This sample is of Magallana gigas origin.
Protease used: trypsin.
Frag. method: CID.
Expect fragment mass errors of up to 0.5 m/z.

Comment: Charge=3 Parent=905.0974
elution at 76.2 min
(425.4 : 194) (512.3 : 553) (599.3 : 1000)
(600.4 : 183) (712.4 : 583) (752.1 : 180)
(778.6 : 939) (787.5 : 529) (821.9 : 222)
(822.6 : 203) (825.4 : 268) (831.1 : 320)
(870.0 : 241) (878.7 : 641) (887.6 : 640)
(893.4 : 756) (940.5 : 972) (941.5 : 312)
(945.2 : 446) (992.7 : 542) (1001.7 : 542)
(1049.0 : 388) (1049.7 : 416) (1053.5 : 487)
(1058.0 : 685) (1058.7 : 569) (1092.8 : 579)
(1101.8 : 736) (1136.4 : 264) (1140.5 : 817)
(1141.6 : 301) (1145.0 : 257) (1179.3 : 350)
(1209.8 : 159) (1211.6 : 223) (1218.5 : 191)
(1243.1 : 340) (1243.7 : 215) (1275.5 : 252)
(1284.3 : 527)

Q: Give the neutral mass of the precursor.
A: Take the m/z, subtract 1.00728, multiply what remains by 3, and you get 2712.270 Da.

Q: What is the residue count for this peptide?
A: 25 residues long.

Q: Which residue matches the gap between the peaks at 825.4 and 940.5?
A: The separation is 115.1, consistent with aspartate (D) at residue mass 115.0.

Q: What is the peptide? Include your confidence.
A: EVGAGEKPENDDFNASLDILSSFMK (0.99)

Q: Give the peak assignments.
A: 599.3: y(5) | 940.5: y(8) | 1140.5: y(10) | 1101.8: b(21)++ | 1058.0: b(20)++ | 887.6: b(17)++ | 712.4: y(6) | 512.3: y(4) | 992.7: b(19)-H2O++ | 1001.7: b(19)++ | 787.5: b(15)++ | 1284.3: b(24)++ | 1053.5: y(9) | 945.2: b(18)++ | 1179.3: y(21)++ | 1243.1: y(23)++ | 831.1: b(16)++ | 941.5: y(8) 13C | 1141.6: y(10) 13C | 825.4: y(7) | 1136.4: b(22)-H2O++ or b(22)-NH3++ | 1145.0: b(22)++ | 1275.5: b(24)-H2O++ or b(24)-NH3++ | 1211.6: y(11) | 821.9: b(16)-H2O++ | 425.4: y(3) | 1218.5: b(23)++ | 600.4: y(5) 13C | 752.1: b(14)++ | 1209.8: b(23)-H2O++

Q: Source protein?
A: Uncharacterized protein (CGI_10018996, K1RWS4), residues 290 to 314.

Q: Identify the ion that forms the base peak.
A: What appears at m/z 599.3 is y(5), namely the last 5 residues (SSFMK), charge 1+.